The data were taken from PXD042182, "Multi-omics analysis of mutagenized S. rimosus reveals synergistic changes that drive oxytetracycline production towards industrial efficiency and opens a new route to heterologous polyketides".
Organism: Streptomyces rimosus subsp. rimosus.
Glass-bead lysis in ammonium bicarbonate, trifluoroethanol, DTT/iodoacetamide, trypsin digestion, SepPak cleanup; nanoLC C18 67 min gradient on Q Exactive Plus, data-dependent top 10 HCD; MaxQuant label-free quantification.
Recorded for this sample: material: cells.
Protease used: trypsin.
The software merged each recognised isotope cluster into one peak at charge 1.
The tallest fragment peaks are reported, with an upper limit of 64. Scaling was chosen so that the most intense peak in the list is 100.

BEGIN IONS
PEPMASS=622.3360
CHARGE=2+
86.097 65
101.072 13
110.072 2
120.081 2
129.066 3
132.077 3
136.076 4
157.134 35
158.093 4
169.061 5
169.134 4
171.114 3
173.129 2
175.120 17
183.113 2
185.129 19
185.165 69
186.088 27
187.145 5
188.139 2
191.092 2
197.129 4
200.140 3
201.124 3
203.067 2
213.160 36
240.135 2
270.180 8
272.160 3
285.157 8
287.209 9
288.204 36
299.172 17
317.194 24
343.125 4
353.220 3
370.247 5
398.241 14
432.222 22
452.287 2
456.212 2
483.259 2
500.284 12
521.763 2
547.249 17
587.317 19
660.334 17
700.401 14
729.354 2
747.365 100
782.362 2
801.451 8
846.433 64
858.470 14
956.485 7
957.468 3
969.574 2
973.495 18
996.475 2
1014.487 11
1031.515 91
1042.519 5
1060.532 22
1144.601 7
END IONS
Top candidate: VLGQVSLDDAAR (confidence 99%)
PTMs: none
Calculated mass: 1242.6568 Da
Precursor mass error: +0.5 ppm
Cleavages seen: 10 of 11
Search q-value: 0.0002
Source protein: DNA gyrase subunit B (gyrBR2, A0ABY3Z3I6)
Location: 641-652
Species: Streptomyces rimosus
Precursor neutral mass: 1242.657 Da
Ions assigned:
* 175.12 = y1
* 317.19 = y3
* 432.22 = y4
* 547.25 = y5
* 660.33 = y6
* 747.37 = y7
* 846.43 = y8
* 1031.52 = y10
* 1144.60 = y11
* 213.16 = b2
* 270.18 = b3
* 398.24 = b4
* 158.09 = y1-17
* 729.35 = y7-18
* 956.49 = y9-18
* 957.47 = y9-17
* 1014.49 = y10-17
* 185.17 = a2
* 370.25 = a4
* 171.11 = int(LG)
* 173.13 = int(SL-28)
* 183.11 = int(SL-18)
* 186.09 = int(GQ)
* 201.12 = int(SL)
* 285.16 = int(GQV)
* 299.17 = int(LGQ)
* 86.10 = L/I immonium
* 101.07 = Q immonium